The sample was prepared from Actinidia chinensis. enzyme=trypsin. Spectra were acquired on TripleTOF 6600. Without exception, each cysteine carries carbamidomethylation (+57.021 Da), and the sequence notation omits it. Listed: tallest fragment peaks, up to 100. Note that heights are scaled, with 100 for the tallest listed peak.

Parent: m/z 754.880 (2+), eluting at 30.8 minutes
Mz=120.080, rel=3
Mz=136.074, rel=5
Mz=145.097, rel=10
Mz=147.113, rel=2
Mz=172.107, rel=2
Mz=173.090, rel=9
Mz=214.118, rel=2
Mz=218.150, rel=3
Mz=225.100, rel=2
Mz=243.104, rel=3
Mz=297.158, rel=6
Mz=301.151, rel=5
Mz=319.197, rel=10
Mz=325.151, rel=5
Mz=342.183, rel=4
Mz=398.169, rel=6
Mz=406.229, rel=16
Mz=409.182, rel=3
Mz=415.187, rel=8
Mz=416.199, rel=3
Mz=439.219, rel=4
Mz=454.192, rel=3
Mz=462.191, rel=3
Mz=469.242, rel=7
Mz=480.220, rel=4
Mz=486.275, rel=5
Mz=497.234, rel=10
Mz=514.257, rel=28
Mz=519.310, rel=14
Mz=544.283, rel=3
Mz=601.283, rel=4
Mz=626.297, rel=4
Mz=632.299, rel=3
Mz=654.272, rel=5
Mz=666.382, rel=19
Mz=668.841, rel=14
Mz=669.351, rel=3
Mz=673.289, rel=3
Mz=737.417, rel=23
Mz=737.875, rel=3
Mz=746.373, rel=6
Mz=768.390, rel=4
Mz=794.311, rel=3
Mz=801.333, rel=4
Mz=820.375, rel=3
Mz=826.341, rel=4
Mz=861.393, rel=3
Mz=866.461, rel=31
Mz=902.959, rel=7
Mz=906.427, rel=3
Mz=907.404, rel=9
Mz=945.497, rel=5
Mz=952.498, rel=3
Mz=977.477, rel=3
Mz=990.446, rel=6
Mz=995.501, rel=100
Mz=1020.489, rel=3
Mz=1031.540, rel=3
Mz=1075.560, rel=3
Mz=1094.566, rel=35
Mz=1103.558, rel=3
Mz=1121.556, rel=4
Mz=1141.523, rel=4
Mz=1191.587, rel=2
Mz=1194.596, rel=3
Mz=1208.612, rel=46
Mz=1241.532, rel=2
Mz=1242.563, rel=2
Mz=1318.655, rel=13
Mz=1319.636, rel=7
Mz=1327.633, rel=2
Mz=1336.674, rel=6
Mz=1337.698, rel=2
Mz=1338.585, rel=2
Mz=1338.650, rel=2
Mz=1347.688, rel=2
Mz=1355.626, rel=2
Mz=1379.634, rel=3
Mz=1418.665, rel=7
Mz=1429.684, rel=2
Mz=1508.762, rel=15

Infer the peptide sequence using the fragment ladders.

The precursor m/z of 754.880 at charge 2+ translates to a neutral mass of 1507.745 Da.

y ladder, read from the C-terminal end, beginning with water plus a proton (19.018):
y1 147.113: +128.095 = K
y2 218.150: +71.037 = A
y3 319.197: +101.047 = T
y4 406.229: +87.032 = S
y5 519.310: +113.081 = L/I
y6 666.382: +147.072 = F
y7 737.417: +71.035 = A
y8 866.461: +129.044 = E
y9 995.501: +129.040 = E
y10 1094.566: +99.065 = V
y11 1208.612: +114.046 = N
y12 1336.674: +128.062 = Q
Beyond the last y ion, up to the whole peptide (MH+): 172.08 = a gap (could be A + T, in either order)

b ladder from the N-terminus, baseline proton = 1.007:
b2 173.090: +172.083 = a gap (could be A + T, in either order)
b3 301.151: +128.061 = Q
b5 514.257: +213.106 = a gap (could be G + R, or N + V, in either order)
b ion 990.446: +476.189 = a gap, not read here

These steps get as far as <gap 172.083>QNVEEAFLSTAK, leaving the gaps open. Read L as L or I.

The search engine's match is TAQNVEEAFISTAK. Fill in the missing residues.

- TA: calculated 172.085, observed 172.083
The peptide's calculated mass is 1507.752 Da.

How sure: 99%
What each peak is: y1 147.113 | y2 218.150 | y3 319.197 | y4 406.229 | y5 519.310 | y6 666.382 | y7 737.417 | y8 866.461 | y9 995.501 | y10 1094.566 | y11 1208.612 | y12 1336.674 | y12²⁺ 668.841 | b2 173.090 | b3 301.151 | b5 514.257 | b9 990.446 | y11-NH3 1191.587 | y12-H2O 1318.655 | y12-NH3 1319.636 | b4-NH3 398.169 | b5-NH3 497.234 | a2 145.097 | prec-NH3²⁺ 746.373 | prec 1508.762 | NV internal 214.118 | immonium F 120.080